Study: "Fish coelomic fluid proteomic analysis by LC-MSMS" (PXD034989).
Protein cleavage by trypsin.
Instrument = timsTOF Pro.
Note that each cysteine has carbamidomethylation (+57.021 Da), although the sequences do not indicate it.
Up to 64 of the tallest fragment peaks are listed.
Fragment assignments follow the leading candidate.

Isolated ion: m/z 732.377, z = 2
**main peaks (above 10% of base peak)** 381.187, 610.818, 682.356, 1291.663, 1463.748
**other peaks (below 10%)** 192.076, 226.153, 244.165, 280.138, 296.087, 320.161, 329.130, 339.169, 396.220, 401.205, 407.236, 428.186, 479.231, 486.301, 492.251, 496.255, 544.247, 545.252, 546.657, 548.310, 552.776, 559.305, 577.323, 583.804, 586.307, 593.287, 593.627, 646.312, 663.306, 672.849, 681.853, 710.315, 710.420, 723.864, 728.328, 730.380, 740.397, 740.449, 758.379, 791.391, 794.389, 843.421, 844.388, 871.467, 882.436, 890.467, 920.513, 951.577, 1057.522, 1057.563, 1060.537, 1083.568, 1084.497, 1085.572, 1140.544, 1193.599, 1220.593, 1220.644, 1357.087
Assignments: 226.153: y2-H2O | 244.165: y2 | 280.138: int AAH | 381.187: b4 | 544.247: b5 | 593.287: y5 | 610.818: y10^2 | 672.849: y12-H2O^2 | 681.853: y12^2 | 682.356: y12^2+i | 723.864: prec-NH3^2 | 758.379: b7 | 871.467: b8 | 920.513: y8 | 1057.522: b10 | 1083.568: y9 | 1220.593: b11 | 1220.644: y10 | 1291.663: y11 | 1463.748: prec
Possible sequences:
- TAAHYTLIEGYPK [very high, 99%]
Molecular formula: C68H102N16O20 | Calculated mass: 1462.7456 Da | Matched intensity: 58% | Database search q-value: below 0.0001 | From protein: Hemopexin (hpxb, A0A8D0ARE1) | Location: 332-344 | Measured neutral mass: 1462.739 Da